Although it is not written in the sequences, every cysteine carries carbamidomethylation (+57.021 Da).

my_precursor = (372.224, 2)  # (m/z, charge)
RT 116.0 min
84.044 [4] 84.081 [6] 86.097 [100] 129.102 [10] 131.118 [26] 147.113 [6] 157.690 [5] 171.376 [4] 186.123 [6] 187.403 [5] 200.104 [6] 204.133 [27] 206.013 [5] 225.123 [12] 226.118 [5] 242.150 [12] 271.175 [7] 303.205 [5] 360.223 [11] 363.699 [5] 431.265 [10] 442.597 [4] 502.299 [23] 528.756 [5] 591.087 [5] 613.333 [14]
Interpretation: LQAAGVGK 99%
Modified residues: none
Molecular formula: C32H58N10O10
Calculated monoisotopic mass: 742.4337 Da
Backbone bonds with an ion: 6 of 7
From protein: Translation initiation factor IF-2 (infB, Q1LLR6)
Position in protein: 24-31
Neutral mass: 742.433 Da
Order taken from the database: L1-Q2
Ion assignments: 84.044 [Q-NH3 immonium], 84.081 [K-NH3 immonium], 86.097 [L/I immonium], 129.102 [y1-H2O], 147.113 [y1], 186.123 [y2-H2O], 200.104 [internal-QA], 204.133 [y2], 225.123 [b2-NH3], 242.150 [b2], 303.205 [y3], 360.223 [y4], 431.265 [y5], 502.299 [y6], 613.333 [y7-NH3]

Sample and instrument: This sample is of Cupriavidus metallidurans CH34 origin. Recorded for this sample: medium: Tris-buffered mineral salt medium with sodium gluconate. Cleaved with trypsin. Spectra were recorded on Orbitrap Exploris 480 using HCD fragmentation.